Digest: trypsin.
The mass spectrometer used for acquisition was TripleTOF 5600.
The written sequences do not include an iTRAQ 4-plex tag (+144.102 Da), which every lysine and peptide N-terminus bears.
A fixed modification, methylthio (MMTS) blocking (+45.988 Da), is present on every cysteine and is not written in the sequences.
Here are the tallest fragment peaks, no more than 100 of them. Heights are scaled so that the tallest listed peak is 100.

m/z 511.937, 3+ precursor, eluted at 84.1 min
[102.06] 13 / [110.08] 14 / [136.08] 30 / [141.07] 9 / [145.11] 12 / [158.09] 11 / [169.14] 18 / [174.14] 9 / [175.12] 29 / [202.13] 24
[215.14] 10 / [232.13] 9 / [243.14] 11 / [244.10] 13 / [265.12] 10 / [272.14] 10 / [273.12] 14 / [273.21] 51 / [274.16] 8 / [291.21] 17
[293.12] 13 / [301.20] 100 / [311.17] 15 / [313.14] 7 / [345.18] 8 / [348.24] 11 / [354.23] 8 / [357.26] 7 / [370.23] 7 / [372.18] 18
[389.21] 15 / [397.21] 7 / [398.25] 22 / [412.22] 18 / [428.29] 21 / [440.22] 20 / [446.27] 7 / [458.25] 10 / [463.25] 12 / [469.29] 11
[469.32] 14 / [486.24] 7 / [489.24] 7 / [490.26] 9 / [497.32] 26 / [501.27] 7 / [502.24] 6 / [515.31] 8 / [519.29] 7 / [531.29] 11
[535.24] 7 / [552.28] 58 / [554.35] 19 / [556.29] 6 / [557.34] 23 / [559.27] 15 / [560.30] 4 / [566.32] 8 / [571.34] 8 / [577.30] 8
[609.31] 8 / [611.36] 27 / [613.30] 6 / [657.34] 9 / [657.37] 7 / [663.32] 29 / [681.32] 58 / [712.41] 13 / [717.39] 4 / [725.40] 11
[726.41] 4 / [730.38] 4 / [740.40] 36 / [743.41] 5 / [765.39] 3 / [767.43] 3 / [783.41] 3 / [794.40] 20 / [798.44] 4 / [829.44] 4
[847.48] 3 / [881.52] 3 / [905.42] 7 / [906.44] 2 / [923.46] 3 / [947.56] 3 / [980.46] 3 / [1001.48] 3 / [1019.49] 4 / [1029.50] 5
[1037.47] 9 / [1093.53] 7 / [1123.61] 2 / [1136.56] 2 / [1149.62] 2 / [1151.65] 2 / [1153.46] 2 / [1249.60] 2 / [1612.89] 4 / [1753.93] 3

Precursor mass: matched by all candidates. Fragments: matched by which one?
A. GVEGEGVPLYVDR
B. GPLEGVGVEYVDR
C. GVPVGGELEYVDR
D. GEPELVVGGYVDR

The answer is C, GVPVGGELEYVDR. Matched ions (b and y): 5 for A, 5 for B, 16 for C and 6 for D.

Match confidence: 0.99
Fragment annotation: [(136.08, "imm. Y"), (145.11, "whole tag"), (174.14, "a1"), (175.12, "y1"), (202.13, "b1"), (272.14, "y2-H2O"), (273.12, "y2-NH3"), (273.21, "a2"), (301.20, "b2"), (372.18, "y3-NH3"), (389.21, "y3"), (398.25, "b3"), (497.32, "b4"), (535.24, "int(ELEY)"), (552.28, "y4"), (554.35, "b5"), (611.36, "b6"), (663.32, "y5-H2O"), (681.32, "y5"), (740.40, "b7"), (794.40, "y6"), (923.46, "y7"), (980.46, "y8"), (1019.49, "y9-H2O"), (1037.47, "y9"), (1136.56, "y10")]